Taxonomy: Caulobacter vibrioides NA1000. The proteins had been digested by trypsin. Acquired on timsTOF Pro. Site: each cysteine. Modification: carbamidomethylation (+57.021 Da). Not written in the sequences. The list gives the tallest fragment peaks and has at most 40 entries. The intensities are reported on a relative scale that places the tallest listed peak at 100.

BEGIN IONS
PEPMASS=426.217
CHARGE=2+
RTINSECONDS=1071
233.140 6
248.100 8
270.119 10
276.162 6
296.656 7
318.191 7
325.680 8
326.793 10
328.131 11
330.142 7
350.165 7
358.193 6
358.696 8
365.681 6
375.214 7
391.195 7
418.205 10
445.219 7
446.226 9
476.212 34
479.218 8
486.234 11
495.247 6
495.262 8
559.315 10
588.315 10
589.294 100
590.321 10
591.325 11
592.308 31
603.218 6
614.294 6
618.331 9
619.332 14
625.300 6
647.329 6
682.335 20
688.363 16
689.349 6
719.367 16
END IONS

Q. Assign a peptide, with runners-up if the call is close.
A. YVLEDGR
Confidence in the match: highly likely, 95%

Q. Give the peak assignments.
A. {"476.212": "y4", "589.294": "y5", "688.363": "y6", "330.142": "y3-NH3"}

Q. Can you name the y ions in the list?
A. y4, y5 and y6.

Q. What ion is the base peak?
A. m/z 589.294 is y5: the last 5 residues (LEDGR), charge 1+.

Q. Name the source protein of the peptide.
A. 2-oxoacid ferredoxin oxidoreductase Vor (vor, A0A0H3CCR2), residues 12 to 18.